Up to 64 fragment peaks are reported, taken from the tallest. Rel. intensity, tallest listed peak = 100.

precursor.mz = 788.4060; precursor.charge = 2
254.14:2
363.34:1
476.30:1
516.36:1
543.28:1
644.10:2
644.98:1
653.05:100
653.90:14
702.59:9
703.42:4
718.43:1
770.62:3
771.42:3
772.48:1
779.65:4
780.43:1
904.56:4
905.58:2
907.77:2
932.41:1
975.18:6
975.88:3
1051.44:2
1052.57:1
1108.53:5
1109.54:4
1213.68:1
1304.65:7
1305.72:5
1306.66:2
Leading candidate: ATVPVGFDANQLSEK (confidence 0.99)
Modified residues: none
Explained intensity: 78%
Cleavages seen: 8 of 14
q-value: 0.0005
Precursor neutral mass: 1574.797 Da
Marked peaks: {"254.14": "b3-H2O", "476.30": "y4", "653.05": "y12++", "702.59": "y13++", "718.43": "y6", "771.42": "y7-H2O", "779.65": "precursor-H2O++", "904.56": "y8", "905.58": "y8 isotope", "1051.44": "y9", "1052.57": "y9 isotope", "1108.53": "y10", "1109.54": "y10 isotope", "1213.68": "b12", "1304.65": "y12", "1305.72": "y12 isotope"}

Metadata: Species listed for the study: Bathymodiolus thermophilus and Bathymodiolus azoricus. Recorded for this sample: material: gill tissue. Proteins were digested with trypsin. Expect fragment mass errors of up to 0.5 m/z.